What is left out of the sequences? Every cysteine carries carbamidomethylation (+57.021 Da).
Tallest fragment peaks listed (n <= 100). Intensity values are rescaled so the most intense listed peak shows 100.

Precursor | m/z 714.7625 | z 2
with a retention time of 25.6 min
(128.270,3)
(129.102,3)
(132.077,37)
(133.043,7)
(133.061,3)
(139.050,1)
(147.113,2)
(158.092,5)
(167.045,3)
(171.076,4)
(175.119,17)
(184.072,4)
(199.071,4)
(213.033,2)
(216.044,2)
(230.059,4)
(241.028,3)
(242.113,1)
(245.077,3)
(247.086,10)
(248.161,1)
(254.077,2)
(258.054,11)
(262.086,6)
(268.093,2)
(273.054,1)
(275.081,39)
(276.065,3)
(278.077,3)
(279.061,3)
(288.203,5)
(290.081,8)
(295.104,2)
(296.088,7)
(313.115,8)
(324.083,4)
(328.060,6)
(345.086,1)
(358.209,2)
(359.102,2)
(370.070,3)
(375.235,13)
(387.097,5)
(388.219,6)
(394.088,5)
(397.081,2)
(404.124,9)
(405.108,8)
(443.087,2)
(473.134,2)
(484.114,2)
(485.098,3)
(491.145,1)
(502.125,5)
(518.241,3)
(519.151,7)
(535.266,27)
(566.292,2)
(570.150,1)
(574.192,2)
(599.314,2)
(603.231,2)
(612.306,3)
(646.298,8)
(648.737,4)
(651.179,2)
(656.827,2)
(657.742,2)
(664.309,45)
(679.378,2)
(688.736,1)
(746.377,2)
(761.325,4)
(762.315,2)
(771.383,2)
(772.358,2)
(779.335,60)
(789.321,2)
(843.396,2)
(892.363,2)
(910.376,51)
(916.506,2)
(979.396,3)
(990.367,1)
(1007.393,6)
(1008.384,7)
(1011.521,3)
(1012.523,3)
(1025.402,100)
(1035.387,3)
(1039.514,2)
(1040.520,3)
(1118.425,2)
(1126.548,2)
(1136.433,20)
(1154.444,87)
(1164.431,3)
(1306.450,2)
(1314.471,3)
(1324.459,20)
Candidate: NCEDMDECSIR
Confidence: confident, 99%
Next best: none found
Chemical formula: C52H85N17O24S3 | Monoisotopic mass: 1427.5116 Da | Protein: Fibrillin-1 (FBN1, P35555) | Protein positions: 569-579 | Protein's organism: Homo sapiens | Observed mass: 1427.510 Da | Order taken from the database: none
Explained peaks:
imm C(cam): 133.04
y1-NH3: 158.09
y1: 175.12
ED internal: 245.08
a2: 247.09
b2-NH3: 258.05
CE-CO internal: 262.09
b2: 275.08
y2: 288.20
CE internal: 290.08
y3-NH3: 358.21
y3: 375.24
b3-NH3: 387.10
b3: 404.12
CED internal: 405.11
EDMD internal: 491.15
b4-NH3: 502.13
y4-NH3: 518.24
b4: 519.15
y4: 535.27
y5-H2O: 646.30
y10-H2O++: 648.74
y10++: 657.74
y5: 664.31
y6-H2O: 761.33
y6-NH3: 762.32
y6: 779.34
y7-H2O: 892.36
y7: 910.38
y8-H2O: 1007.39
y8-NH3: 1008.38
y8: 1025.40
y9-H2O: 1136.43
y9: 1154.44
y10: 1314.47

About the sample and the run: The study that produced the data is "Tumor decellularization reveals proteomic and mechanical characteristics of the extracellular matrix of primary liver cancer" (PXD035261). Sample from Homo sapiens. Enzyme: trypsin. The peptide ions were fragmented by HCD; the mass spectrometer was Orbitrap Fusion Lumos.